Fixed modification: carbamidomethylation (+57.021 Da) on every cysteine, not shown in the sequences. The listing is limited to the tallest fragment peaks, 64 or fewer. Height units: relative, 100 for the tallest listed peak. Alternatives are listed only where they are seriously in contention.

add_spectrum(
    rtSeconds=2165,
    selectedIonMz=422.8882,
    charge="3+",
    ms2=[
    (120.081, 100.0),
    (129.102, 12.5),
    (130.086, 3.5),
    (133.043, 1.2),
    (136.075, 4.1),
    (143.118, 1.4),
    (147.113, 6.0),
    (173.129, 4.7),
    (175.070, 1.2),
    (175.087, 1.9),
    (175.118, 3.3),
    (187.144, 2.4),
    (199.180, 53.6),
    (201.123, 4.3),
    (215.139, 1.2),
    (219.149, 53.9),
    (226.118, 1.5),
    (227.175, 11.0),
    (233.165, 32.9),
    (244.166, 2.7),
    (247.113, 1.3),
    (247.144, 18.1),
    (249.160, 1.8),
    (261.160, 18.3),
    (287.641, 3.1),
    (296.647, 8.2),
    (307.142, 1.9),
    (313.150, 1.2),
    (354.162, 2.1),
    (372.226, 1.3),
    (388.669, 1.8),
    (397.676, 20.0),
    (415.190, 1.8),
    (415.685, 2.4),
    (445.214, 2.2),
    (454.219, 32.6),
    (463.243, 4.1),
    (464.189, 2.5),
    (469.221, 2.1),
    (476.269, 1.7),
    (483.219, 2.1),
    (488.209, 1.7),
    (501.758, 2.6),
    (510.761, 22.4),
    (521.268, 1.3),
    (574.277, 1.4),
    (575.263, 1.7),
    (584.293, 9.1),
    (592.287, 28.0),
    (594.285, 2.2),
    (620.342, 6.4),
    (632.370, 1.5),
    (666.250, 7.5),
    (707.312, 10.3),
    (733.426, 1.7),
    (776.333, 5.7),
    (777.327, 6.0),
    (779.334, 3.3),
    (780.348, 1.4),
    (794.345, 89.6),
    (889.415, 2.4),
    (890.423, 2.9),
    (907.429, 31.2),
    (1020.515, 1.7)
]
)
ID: VFLISDERCK (prob. 0.99)
Elemental formula: C55H91N15O17S | Monoisotopic mass: 1265.6438 Da | Intensity explained: 89% | Bonds covered: 9 of 9 | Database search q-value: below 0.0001
Assigned peaks:
147.113  y1 +K
307.142  y2 +C
463.243  y3 +R
592.287  y4 +E
296.647  y4++
707.312  y5 +D
354.162  y5++
794.345  y6 +S
397.676  y6++
907.429  y7 +I
454.219  y7++
1020.515  y8 +L
510.761  y8++
584.293  y9++ +F
247.144  b2 +VF
129.102  y1-H2O
130.086  y1-NH3
574.277  y4-H2O
575.263  y4-NH3
287.641  y4-H2O++
776.333  y6-H2O
388.669  y6-H2O++
889.415  y7-H2O
445.214  y7-H2O++
501.758  y8-H2O++
219.149  a2
173.129  internal IS-CO
199.180  internal LI-CO
201.123  internal IS
227.175  internal LI
233.165  internal FL-CO
261.160  internal FL
488.209  internal SDER
120.081  immonium F
133.043  immonium C(cam)

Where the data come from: Sample organism: Dicentrarchus labrax. Experimental condition: material: blood serum. Enzymatic digestion was performed using trypsin. MS instrument: Orbitrap Exploris 480.